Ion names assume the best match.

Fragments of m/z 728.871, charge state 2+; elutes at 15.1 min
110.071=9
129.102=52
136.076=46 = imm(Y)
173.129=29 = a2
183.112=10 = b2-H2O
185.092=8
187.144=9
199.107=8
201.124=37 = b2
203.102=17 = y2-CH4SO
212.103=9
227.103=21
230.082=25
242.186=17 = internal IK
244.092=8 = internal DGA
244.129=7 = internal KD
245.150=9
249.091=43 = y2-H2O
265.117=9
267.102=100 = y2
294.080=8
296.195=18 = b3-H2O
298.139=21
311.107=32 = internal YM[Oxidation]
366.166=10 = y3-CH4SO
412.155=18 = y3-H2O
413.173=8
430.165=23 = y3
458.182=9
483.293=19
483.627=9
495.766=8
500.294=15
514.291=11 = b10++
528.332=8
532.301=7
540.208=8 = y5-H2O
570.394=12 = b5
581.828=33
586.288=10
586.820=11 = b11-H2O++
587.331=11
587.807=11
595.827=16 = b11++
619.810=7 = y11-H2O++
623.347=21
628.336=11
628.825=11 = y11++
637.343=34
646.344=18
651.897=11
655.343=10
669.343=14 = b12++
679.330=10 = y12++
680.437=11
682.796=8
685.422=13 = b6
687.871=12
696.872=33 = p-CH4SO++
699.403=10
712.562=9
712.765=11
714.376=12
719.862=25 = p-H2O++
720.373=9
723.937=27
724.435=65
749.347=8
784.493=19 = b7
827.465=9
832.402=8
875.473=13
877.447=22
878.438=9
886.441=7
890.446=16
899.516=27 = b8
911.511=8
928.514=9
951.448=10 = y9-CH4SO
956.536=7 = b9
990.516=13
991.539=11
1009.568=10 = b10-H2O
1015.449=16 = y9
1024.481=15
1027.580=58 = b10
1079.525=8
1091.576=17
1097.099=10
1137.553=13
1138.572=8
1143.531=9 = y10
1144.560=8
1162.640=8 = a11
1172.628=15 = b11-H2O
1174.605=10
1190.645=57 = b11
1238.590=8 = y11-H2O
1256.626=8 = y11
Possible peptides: {"VTIKKDVDGAYM[Oxidation]T": "almost certain, 99%"}
Modifications: oxidation on M12 | Formula: C63H105N15O22S | Matched intensity: 50% | Bond coverage: 12 of 12 | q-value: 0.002 | Protein: Keratin, type II cytoskeletal 1 (KRT1, P04264) | Protein's organism: Homo sapiens | Neutral mass: 1455.727 Da | Peptide ends: one end was not made by the enzyme | Order taken from the database: none

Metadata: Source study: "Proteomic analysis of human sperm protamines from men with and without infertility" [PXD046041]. Derived from Homo sapiens. Sample conditions: material: sperm; extract: acid-extracted protamines, gel bands of protamine 1 and 2. enzyme=chymotrypsin. Mass spectrometer used: Orbitrap Fusion Lumos.